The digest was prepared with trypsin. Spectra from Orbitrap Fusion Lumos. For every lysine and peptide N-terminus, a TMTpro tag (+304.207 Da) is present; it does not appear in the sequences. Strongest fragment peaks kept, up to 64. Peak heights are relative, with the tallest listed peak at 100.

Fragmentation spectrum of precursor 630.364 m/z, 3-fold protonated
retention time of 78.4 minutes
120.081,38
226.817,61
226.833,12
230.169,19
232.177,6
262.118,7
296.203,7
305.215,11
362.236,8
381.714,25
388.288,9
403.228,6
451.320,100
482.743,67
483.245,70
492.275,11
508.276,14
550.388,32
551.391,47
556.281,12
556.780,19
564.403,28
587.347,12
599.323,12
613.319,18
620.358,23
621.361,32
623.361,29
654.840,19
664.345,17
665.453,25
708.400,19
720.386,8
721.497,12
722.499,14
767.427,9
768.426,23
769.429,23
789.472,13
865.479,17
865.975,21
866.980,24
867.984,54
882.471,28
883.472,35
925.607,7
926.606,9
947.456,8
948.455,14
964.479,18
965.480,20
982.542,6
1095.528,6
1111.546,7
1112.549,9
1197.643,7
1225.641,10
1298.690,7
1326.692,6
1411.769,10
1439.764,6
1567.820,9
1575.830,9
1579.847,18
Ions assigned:
m/z 120.081: imm(F)
m/z 305.215: intact tag
m/z 381.714: b3++
m/z 451.320: y1+
m/z 482.743: b5++
m/z 483.245: b5++ isotope
m/z 556.281: b6++
m/z 564.403: y2+
m/z 665.453: y3+
m/z 925.607: y5+
m/z 947.456: b5-NH3+
m/z 964.479: b5+
m/z 965.480: b5+ isotope
m/z 1111.546: b6+
Peptide call: RWDSDFLTLK
How sure: confident, 99%
Modified residues: only the fixed ones | Monoisotopic mass: 1888.0704 Da | Intensity explained: 34% | Cleavages seen: 6 of 9 | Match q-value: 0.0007 | Measured neutral mass: 1888.070 Da